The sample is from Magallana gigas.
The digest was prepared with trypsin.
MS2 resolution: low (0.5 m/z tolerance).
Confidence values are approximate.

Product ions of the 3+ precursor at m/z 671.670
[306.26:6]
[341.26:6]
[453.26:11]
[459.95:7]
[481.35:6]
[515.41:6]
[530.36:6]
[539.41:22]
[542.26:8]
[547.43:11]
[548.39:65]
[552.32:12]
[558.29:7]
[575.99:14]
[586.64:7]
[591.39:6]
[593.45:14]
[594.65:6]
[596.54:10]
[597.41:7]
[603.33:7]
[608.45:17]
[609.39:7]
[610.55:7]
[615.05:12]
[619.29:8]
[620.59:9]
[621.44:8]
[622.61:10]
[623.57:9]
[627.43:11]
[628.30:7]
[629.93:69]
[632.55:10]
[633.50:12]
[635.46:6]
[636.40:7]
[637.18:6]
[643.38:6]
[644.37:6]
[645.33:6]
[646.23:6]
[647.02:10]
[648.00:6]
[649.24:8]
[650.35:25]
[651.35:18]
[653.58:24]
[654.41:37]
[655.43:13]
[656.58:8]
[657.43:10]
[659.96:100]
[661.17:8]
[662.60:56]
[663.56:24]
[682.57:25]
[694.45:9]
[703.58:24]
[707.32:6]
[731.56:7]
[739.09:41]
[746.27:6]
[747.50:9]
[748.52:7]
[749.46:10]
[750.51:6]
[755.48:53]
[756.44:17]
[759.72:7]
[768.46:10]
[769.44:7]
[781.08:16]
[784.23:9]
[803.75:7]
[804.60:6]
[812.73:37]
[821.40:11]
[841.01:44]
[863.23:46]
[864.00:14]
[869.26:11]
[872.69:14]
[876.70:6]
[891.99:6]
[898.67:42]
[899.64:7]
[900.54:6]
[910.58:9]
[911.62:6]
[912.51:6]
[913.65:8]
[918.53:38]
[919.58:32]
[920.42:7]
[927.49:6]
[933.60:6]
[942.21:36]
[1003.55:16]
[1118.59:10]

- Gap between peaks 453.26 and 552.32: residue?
  Observed 99.06, residue mass 99.07, matched to valine (V).

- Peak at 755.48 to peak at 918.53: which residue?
  The difference is 163.05, which corresponds to tyrosine (Y), residue mass 163.06.

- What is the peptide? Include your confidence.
  VGLPQIFYPETTDVYDR
Reliability: 99%

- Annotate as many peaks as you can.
  453.26 = y3 +YDR, 552.32 = y4 +V, 768.46 = y6 +TD, 869.26 = y7 +T, 548.39 = y9 2+ +PE, 629.93 = y10 2+ +Y, 703.58 = y11 2+ +F, 872.69 = y14 2+ +PQI, 608.45 = b6, 755.48 = b7 +F, 918.53 = b8 +Y, 781.08 = b14 2+, 650.35 = y5-NH3, 591.39 = b6-NH3, 609.39 = b6 isotope, 756.44 = b7 isotope

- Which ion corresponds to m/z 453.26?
  m/z 453.26 = y3; the last 3 residues (YDR), charge 1+.

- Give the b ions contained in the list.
  b6, b7, b8 and b14.